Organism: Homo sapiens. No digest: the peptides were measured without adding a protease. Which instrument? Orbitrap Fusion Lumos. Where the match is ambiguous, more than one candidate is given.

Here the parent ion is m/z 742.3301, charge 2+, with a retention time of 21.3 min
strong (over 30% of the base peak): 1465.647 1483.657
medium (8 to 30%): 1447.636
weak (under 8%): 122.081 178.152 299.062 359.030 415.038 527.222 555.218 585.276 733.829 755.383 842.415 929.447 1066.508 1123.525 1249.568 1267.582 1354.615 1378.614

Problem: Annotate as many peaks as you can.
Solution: y5 at 585.276 | y7 +GL at 755.383 | y8 +S at 842.415 | y9 +S at 929.447 | y10 +H at 1066.508 | y11 +G at 1123.525 | y13 +GS at 1267.582 | y14 +S at 1354.615 | b6 at 555.218 | b13 at 1249.568 | b14 +E at 1378.614 | a6 at 527.222 | precursor at 1483.657

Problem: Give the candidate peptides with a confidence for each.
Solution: ESGSGHSSGLGHRES [firm, 99%]

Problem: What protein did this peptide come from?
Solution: Hornerin (HRNR, Q86YZ3), residues 1041 to 1055.

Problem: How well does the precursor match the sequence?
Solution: +0.6 ppm, based on a calculated m/z of 742.3296.